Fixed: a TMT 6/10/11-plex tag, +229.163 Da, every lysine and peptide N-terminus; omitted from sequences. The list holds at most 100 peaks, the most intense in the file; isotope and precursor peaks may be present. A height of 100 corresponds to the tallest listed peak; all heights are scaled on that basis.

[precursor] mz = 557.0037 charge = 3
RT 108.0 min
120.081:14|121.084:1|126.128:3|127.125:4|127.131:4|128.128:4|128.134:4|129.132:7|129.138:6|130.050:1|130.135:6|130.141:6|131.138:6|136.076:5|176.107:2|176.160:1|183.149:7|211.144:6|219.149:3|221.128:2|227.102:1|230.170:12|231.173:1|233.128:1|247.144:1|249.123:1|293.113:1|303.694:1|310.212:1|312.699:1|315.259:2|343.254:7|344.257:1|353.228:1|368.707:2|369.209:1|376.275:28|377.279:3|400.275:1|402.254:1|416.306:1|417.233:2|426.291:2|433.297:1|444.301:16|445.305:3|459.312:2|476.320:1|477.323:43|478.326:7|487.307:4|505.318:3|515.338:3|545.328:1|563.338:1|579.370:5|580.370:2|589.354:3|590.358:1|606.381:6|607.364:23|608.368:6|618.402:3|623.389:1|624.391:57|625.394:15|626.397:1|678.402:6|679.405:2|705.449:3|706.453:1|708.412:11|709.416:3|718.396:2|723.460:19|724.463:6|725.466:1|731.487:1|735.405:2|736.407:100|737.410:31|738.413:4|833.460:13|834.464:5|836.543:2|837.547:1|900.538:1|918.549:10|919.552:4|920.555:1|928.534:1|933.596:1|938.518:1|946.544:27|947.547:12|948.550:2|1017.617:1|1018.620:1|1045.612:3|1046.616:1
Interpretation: LTYEPLVFTK
ID confidence: 0.99
Formula: C75[13C]8H131N13[15N]2O20; Theoretical neutral mass: 1667.9904 Da; Cleavages seen: 9 of 9; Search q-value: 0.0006; Source protein: Crossveinless d (cv-d, Q9VF24); Protein positions: 1088-1097; Measured neutral mass: 1667.989 Da; Order taken from the database: none
Peak assignments: imm(F) = 120.081, imm(F) 13C = 121.084, reporter ion = 126.128, reporter ion = 127.125, reporter ion = 127.131, reporter ion = 128.128, reporter ion = 128.134, reporter ion = 129.132, reporter ion = 129.138, reporter ion = 130.135, reporter ion = 130.141, reporter ion = 131.138, imm(Y) = 136.076, internal-PL-CO = 183.149, internal-PL = 211.144, internal-VF-CO = 219.149, internal-FT-CO = 221.128, internal-EP = 227.102, tag ion = 230.170, tag ion 13C = 231.173, internal-VF = 247.144, internal-FT = 249.123, internal-YE = 293.113, y3-H2O++ = 303.694, internal-PLV = 310.212, y3++ = 312.699, a1 = 315.259, b1 = 343.254, b1 13C = 344.257, y4-H2O++ = 353.228, y1 = 376.275, y1 13C = 377.279, a2 = 416.306, b2-H2O = 426.291, b2 = 444.301, b2 13C = 445.305, y2-H2O = 459.312, y2 = 477.323, y2 13C = 478.326, a3 = 579.370, a3 13C = 580.370, b3-H2O = 589.354, b3-H2O 13C = 590.358, y3-H2O = 606.381, b3 = 607.364, b3 13C = 608.368, y3 = 624.391, y3 13C = 625.394, y3 13C2 = 626.397, y4-H2O = 705.449, y4-H2O 13C = 706.453, a4 = 708.412, a4 13C = 709.416, b4-H2O = 718.396, y4 = 723.460, y4 13C = 724.463, y4 13C2 = 725.466, b4 = 736.407, b4 13C = 737.410, b4 13C2 = 738.413, b5 = 833.460, b5 13C = 834.464, y5 = 836.543, y5 13C = 837.547, a6 = 918.549, a6 13C = 919.552, a6 13C2 = 920.555, b6-H2O = 928.534, y6 = 933.596, b6 = 946.544, b6 13C = 947.547, b6 13C2 = 948.550, a7 = 1017.617, a7 13C = 1018.620, b7 = 1045.612, b7 13C = 1046.616

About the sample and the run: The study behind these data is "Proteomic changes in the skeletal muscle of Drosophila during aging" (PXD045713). The biological material was derived from Drosophila melanogaster. Recorded for this sample: run type: fraction series; strain: w1118; material: thorax (skeletal muscle), male; mixed conditions: age 1 week and 8 weeks; fraction: 7. The digest was prepared with trypsin. Spectra from Orbitrap Fusion, fragmentation method HCD.